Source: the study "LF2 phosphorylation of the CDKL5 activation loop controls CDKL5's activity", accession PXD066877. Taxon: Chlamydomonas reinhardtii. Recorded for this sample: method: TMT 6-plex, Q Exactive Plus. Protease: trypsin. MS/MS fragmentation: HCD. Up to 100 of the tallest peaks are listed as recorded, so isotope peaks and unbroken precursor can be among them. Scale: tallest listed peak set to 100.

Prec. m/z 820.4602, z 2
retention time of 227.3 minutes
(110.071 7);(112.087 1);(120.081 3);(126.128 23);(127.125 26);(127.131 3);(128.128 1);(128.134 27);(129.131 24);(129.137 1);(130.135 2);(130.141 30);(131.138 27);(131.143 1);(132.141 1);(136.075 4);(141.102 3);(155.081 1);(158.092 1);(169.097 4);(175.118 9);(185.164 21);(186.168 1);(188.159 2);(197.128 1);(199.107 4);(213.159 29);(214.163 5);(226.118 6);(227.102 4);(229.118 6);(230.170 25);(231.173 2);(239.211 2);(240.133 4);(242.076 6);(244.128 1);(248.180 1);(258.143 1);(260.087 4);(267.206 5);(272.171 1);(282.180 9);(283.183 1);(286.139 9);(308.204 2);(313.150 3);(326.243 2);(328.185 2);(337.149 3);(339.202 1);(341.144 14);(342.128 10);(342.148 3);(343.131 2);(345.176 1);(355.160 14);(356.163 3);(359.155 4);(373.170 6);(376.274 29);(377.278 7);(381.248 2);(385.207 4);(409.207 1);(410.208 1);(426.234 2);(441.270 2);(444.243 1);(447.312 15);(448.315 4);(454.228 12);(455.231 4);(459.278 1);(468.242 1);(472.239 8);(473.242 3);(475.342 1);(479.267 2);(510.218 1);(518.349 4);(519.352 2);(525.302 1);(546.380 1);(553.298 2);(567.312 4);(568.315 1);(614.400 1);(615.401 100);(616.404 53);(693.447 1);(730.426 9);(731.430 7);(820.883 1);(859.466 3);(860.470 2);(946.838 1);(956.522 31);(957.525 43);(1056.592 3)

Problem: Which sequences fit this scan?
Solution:
1) LVIDGSVPEDPAAK(tmt) | 0.99

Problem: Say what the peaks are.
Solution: y4 615.40, y4 M+1 616.40, y7 956.52, reporter ion 130.14, y1 376.27, b2 213.16, reporter ion 131.14, reporter ion 128.13, reporter ion 127.13, intact tag 230.17, reporter ion 129.13, reporter ion 126.13, a2 185.16, y2 447.31, internal DPAA 355.16, internal PED 342.13, y5 730.43, internal IDG 286.14, y5 M+1 731.43, y1 M+1 377.28, internal IDGS 373.17, internal ID 229.12, internal GSV-H2O 226.12, internal DGS-H2O 242.08, b2 M+1 214.16, internal DGSV 359.16, internal PE 227.10, internal DGS 260.09, internal PE-CO 199.11, internal PA 169.10, internal PAA 240.13, y3 518.35, internal VIDG 385.21, b6-H2O 567.31, y2 M+1 448.32, internal DPAA M+1 356.16, internal PA-CO 141.10, y6 859.47, reporter ion 127.13, reporter ion 130.14, intact tag M+1 231.17, y6 M+1 860.47, b4 441.27, internal PED M+1 343.13, b3 326.24, y3 M+1 519.35, internal VID 328.19, a2 M+1 186.17, internal GSV 244.13, reporter ion M+1 132.14, reporter ion 131.14, internal VP 197.13, internal PEDPA 510.22, reporter ion 129.14, reporter ion 128.13, b6-H2O M+1 568.32